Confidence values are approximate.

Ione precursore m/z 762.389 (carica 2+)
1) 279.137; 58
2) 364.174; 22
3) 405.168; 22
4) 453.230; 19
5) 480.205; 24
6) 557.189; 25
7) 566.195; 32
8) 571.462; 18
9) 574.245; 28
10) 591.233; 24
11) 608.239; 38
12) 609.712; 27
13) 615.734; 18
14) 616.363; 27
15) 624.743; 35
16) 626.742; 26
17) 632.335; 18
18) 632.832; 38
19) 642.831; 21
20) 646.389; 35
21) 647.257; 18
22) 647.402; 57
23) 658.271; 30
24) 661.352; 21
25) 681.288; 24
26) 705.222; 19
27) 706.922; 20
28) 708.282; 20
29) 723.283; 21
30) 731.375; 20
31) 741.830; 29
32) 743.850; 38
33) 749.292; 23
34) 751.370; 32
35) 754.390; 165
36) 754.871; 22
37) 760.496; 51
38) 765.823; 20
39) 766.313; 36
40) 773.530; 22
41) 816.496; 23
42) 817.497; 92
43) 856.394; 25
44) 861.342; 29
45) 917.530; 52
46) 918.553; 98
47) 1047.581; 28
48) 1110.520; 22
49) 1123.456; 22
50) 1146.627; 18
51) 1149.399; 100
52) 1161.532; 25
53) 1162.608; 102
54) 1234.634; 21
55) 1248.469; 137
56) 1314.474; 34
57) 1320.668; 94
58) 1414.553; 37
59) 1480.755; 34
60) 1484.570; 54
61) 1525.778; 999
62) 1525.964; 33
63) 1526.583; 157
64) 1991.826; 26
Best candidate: GFGTDETGLSTALVR (uncertain)
Fragment annotation:
1) 279.137; 58 "?"
2) 364.174; 22 "?"
3) 405.168; 22 "?"
4) 453.230; 19 "?"
5) 480.205; 24 "?"
6) 557.189; 25 "?"
7) 566.195; 32 "?"
8) 571.462; 18 "?"
9) 574.245; 28 "?"
10) 591.233; 24 "?"
11) 608.239; 38 "?"
12) 609.712; 27 "?"
13) 615.734; 18 "?"
14) 616.363; 27 "?"
15) 624.743; 35 "?"
16) 626.742; 26 "?"
17) 632.335; 18 "?"
18) 632.832; 38 "?"
19) 642.831; 21 "?"
20) 646.389; 35 "y6"
21) 647.257; 18 "?"
22) 647.402; 57 "?"
23) 658.271; 30 "?"
24) 661.352; 21 "?"
25) 681.288; 24 "?"
26) 705.222; 19 "?"
27) 706.922; 20 "?"
28) 708.282; 20 "b7"
29) 723.283; 21 "?"
30) 731.375; 20 "?"
31) 741.830; 29 "?"
32) 743.850; 38 "?"
33) 749.292; 23 "?"
34) 751.370; 32 "?"
35) 754.390; 165 "?"
36) 754.871; 22 "?"
37) 760.496; 51 "?"
38) 765.823; 20 "?"
39) 766.313; 36 "?"
40) 773.530; 22 "?"
41) 816.496; 23 "y8"
42) 817.497; 92 "?"
43) 856.394; 25 "?"
44) 861.342; 29 "?"
45) 917.530; 52 "y9"
46) 918.553; 98 "?"
47) 1047.581; 28 "?"
48) 1110.520; 22 "?"
49) 1123.456; 22 "?"
50) 1146.627; 18 "?"
51) 1149.399; 100 "?"
52) 1161.532; 25 "?"
53) 1162.608; 102 "?"
54) 1234.634; 21 "?"
55) 1248.469; 137 "?"
56) 1314.474; 34 "?"
57) 1320.668; 94 "?"
58) 1414.553; 37 "?"
59) 1480.755; 34 "?"
60) 1484.570; 54 "?"
61) 1525.778; 999 "?"
62) 1525.964; 33 "?"
63) 1526.583; 157 "?"
64) 1991.826; 26 "?"

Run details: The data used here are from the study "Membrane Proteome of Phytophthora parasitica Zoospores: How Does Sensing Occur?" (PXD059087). Taxonomy: Phytophthora nicotianae. Experimental condition: material: zoospore flagella membrane fraction; time: zoospore stage; medium: V8 liquid medium, then 2% water agar for 7 days, zoospores released in water; extract: membrane-enriched (Mem-PER), SDS-PAGE gel band in-gel tryptic digest. The protease used was trypsin. Instrument | timsTOF Pro.